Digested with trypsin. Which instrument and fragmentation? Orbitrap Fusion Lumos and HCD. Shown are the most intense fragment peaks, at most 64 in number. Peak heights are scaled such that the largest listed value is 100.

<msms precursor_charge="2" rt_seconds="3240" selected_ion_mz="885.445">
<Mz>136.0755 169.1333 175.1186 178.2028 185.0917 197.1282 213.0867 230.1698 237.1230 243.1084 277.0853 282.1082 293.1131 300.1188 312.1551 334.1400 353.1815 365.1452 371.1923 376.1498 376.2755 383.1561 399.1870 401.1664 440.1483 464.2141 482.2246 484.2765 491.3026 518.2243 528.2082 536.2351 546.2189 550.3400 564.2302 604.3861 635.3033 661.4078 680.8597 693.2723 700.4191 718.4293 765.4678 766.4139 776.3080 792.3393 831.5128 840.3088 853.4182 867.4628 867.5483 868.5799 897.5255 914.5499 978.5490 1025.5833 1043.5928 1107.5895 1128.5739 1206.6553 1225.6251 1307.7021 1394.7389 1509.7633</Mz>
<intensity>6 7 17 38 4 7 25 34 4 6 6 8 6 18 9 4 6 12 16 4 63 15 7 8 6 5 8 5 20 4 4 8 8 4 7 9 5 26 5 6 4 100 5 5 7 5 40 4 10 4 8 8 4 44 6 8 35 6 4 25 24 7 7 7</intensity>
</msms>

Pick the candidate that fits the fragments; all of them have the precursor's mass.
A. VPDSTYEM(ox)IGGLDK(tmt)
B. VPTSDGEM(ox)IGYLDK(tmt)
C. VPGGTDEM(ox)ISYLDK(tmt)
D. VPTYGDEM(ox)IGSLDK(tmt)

A. b and y ions matched in the spectrum: 12 for A, 4 for B, 4 for C and 4 for D.

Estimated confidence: 99%
Assignments: 376.2755 -> y1 +K(tmt); 491.3026 -> y2 +D; 604.3861 -> y3 +L; 661.4078 -> y4 +G; 718.4293 -> y5 +G; 831.5128 -> y6 +I; 978.5490 -> y7 +M(ox); 1107.5895 -> y8 +E; 197.1282 -> b2 +VP; 312.1551 -> b3 +D; 399.1870 -> b4 +S; 792.3393 -> b7 +TYE; 700.4191 -> y5-H2O; 914.5499 -> y7-CH4SO; 1043.5928 -> y8-CH4SO; 1206.6553 -> y9-CH4SO; 1307.7021 -> y10-CH4SO; 1394.7389 -> y11-CH4SO; 1509.7633 -> y12-CH4SO; 482.2246 -> b5-H2O; 169.1333 -> a2; 371.1923 -> a4; 282.1082 -> PDS-H2O internal; 300.1188 -> PDS internal; 401.1664 -> PDST internal; 440.1483 -> YEM(ox) internal; 564.2302 -> PDSTY internal; 693.2723 -> PDSTYE internal; 136.0755 -> imm Y; 230.1698 -> whole tag